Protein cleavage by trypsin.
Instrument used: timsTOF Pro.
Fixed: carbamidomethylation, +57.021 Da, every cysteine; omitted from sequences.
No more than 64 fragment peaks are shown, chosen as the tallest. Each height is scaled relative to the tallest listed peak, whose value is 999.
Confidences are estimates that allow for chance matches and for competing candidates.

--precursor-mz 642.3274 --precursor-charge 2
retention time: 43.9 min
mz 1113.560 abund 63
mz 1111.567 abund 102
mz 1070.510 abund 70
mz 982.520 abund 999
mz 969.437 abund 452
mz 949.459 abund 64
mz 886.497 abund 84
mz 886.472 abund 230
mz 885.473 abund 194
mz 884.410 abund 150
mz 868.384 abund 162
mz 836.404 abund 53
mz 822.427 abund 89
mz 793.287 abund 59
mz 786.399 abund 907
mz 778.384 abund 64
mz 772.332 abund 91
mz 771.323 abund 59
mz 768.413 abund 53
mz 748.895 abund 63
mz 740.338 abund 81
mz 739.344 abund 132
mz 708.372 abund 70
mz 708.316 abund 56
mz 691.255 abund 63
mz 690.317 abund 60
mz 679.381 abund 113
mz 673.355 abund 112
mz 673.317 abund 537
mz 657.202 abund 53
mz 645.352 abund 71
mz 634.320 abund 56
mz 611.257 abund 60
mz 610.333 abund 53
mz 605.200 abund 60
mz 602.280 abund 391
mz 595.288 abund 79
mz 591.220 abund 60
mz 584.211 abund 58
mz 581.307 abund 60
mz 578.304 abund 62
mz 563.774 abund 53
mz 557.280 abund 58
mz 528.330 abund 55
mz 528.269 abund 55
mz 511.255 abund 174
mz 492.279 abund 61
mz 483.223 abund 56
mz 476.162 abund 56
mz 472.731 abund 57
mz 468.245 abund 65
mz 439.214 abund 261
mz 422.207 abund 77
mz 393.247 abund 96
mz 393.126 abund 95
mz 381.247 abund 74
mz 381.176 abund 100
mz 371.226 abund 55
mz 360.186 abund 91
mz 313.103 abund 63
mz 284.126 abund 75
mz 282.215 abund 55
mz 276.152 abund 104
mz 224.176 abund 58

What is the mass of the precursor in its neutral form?
1282.640 Da, from (m/z − 1.00728) × 2.

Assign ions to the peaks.
276.152 (y2+), 439.214 (y3+), 602.280 (y4+), 673.317 (y5+), 786.399 (y6+), 885.473 (y7+), 982.520 (y8+), 1111.567 (y9+), 284.126 (b3-H2O+), 381.176 (b4-H2O+), 381.247 (internal PVIA), 511.255 (internal IAYY)

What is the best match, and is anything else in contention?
{"ATEPVIAYYEK": "99%"}

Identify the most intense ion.
m/z 982.520 is labelled y8+, which refers to the last 8 residues (PVIAYYEK), charge 1+.

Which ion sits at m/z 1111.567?
What appears at m/z 1111.567 is y9+, namely the last 9 residues (EPVIAYYEK), charge 1+.

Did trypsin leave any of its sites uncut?
There are none.

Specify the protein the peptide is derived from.
Adenylate kinase isoenzyme 1 (LOC113086799, A0A6P6NRZ4, Carassius auratus), residues 171 to 181; number of other genes with the same peptide: 3.